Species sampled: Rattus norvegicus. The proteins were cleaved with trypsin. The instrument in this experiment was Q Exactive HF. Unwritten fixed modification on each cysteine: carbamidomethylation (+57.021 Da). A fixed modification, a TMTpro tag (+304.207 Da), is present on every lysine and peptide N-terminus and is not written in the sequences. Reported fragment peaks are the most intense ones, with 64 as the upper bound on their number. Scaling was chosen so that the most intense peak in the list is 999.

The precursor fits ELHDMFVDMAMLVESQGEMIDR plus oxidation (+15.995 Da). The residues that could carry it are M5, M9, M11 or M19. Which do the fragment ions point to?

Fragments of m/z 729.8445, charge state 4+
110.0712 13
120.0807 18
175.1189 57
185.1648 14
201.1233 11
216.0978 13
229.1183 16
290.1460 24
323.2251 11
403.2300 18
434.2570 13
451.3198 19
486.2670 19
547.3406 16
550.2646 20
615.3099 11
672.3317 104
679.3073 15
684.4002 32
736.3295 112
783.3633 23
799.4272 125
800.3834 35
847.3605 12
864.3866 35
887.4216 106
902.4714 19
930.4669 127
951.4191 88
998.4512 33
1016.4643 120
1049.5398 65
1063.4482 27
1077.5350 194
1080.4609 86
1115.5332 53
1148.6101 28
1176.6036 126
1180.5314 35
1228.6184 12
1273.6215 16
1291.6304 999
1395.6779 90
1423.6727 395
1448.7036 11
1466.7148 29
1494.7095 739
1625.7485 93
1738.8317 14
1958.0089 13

The answer is M19, corresponding to ELHDMFVDMAMLVESQGEM(+15.99)IDR. Agreement with y6 at 736.3295, y8 at 951.4191 and y9 at 1080.4609 is found for M19 but not for M11. It is M19, and not M9, that fits y6 at 736.3295, y8 at 951.4191 and y9 at 1080.4609. The site that agrees with b5 at 930.4669, b6 at 1077.5350 and b8 at 1291.6304 is M19 and not M5.

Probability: 99%
Fragment matches: 110.0712: imm H; 120.0807: imm F; 175.1189: y1; 201.1233: int(VE-CO); 216.0978: int(SQ); 229.1183: int(VE); 290.1460: y2; 403.2300: y3; 434.2570: b1; 486.2670: y4-CH4SO; 547.3406: b2; 550.2646: y4; 615.3099: y5-CH4SO; 672.3317: y6-CH4SO; 679.3073: y5; 684.4002: b3; 736.3295: y6; 799.4272: b4; 847.3605: y7-NH3; 864.3866: y7; 887.4216: y8-CH4SO; 902.4714: a5; 930.4669: b5; 951.4191: y8; 1016.4643: y9-CH4SO; 1049.5398: a6; 1077.5350: b6; 1080.4609: y9; 1115.5332: y10-CH4SO; 1148.6101: a7; 1176.6036: b7; 1228.6184: y11-CH4SO; 1273.6215: b8-H2O; 1291.6304: b8